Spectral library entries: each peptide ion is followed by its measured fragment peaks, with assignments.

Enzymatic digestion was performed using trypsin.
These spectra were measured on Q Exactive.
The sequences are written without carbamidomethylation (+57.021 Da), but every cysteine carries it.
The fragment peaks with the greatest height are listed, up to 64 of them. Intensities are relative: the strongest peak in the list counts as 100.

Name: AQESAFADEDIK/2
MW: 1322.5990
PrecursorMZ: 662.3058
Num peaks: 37
155.081 9
166.049 11
171.111 6
172.107 6 a_2
175.119 8
183.076 64 b_2-NH3
199.070 5
200.102 100 b_2
201.122 6
207.110 6
215.139 8
226.119 6
228.131 5
230.113 6
242.148 6
242.186 5 y_2-H2O
245.075 7 int. DE
260.196 32 y_2
311.137 6 b_3-H2O
329.143 22 b_3
375.221 8 y_3
399.150 10 b_4-NH3
417.175 7
430.241 9
431.139 8 int. ADED
488.211 7
504.265 25 y_4
619.292 20 y_5
690.324 35 y_6
713.411 13
837.390 44 y_7
838.406 26
908.433 24 y_8
995.461 57 y_9
1106.499 30 y_10-H2O
1124.492 48 y_10
1125.514 40
How sure: 99%

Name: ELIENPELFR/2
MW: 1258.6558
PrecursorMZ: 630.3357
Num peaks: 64
155.080 10
170.116 3
175.118 24 y_1
185.127 6
191.084 41
197.127 17
199.071 5
199.179 41 int. LI-CO
201.122 6
212.101 9 int. NP
215.138 82 a_2
218.148 3
219.079 24
225.122 14 b_2-H2O
226.080 6 int. EN-H2O
227.100 13 int. PE
227.174 24 int. LI
228.132 8
243.132 82 b_2
244.092 8 int. EN
260.195 6
262.117 6
276.101 5
298.209 5
309.154 10
310.209 9
322.185 12 y_2
333.120 10
338.205 11 b_3-H2O
340.184 7 int. PEL
342.126 21
356.216 7 b_3
357.175 8 int. IEN
373.277 3
382.205 6
418.205 12
427.215 3
435.270 13 y_3
446.203 7
455.212 25
481.274 10
488.304 8
523.294 4
564.312 10 y_4
568.293 9
587.294 10
644.335 6 y_5-NH3
661.362 100 y_5
698.355 9
714.398 60
718.358 3
757.383 6
758.378 10 y_6-NH3
775.405 63 y_6
813.464 15
847.405 7
886.430 10 y_7-H2O
887.425 10 y_7-NH3
904.447 72 y_7
915.418 7
984.572 8
1017.530 35 y_8
1031.518 23
1040.594 19
How sure: 99%